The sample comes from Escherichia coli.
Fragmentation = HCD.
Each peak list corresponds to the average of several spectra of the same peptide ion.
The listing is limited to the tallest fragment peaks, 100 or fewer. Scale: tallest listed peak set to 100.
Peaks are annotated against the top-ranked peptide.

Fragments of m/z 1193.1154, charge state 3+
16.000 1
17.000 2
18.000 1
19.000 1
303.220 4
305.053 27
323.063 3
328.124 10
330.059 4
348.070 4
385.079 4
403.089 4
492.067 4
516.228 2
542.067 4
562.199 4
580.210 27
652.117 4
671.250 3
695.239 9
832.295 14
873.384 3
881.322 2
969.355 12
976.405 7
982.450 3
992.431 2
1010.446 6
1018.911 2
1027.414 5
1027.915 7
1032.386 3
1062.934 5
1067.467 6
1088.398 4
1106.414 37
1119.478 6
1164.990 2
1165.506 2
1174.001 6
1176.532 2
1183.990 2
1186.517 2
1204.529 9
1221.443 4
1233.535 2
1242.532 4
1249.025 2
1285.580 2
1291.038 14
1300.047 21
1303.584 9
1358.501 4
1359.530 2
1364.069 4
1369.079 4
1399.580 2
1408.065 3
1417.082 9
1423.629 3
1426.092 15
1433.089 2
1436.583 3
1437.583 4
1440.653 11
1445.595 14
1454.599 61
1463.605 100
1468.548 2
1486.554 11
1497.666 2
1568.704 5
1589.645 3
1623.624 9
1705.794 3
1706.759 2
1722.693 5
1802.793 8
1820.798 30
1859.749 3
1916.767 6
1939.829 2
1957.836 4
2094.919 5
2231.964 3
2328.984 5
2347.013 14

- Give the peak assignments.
  b8 at 873.384, b9 +H at 1010.446, b10 +G at 1067.467, b11 +H at 1204.529, b12 +V at 1303.584, b13 +H at 1440.653, b14 +G at 1497.666, b15 +A at 1568.704, b17 +HD at 1820.798, b18 +H at 1957.836, b19 +H at 2094.919, b20 +H at 2231.964, b21 +D at 2347.013, b21^2 at 1174.001, b22^2 +H at 1242.532, b23^2 +D at 1300.047, b25^2 +HD at 1426.092, b26^2 +G at 1454.599, b6-18 at 671.250, b9-18 at 992.431, b11-18 at 1186.517, b12-18 at 1285.580, b17-18 at 1802.793, b18-18 at 1939.829, b21-18 at 2328.984, b21-18^2 at 1164.990, b22-18^2 at 1233.535, b23-18^2 at 1291.038, b25-18^2 at 1417.082, b26-18^2 at 1445.595, a9 at 982.450, a11 at 1176.532, b21-18^2 isotope at 1165.506

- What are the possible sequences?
  EATEEELAHGHVHGAHDHHHDHDHDGC[+57.0215]C[+57.0215]GGH[+79.9663] - 0.99

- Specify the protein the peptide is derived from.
  FKBP-type peptidyl-prolyl cis-trans isomerase SlyD (slyD, P0A9K9), residues 141 to 171.

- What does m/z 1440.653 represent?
  m/z 1440.653 represents b13, namely the first 13 residues (EATEEELAHGHVH), charge 1+.

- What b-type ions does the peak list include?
  b8, b9, b10, b11, b12, b13, b14, b15, b17, b18, b19, b20, b21, b22, b23, b25 and b26.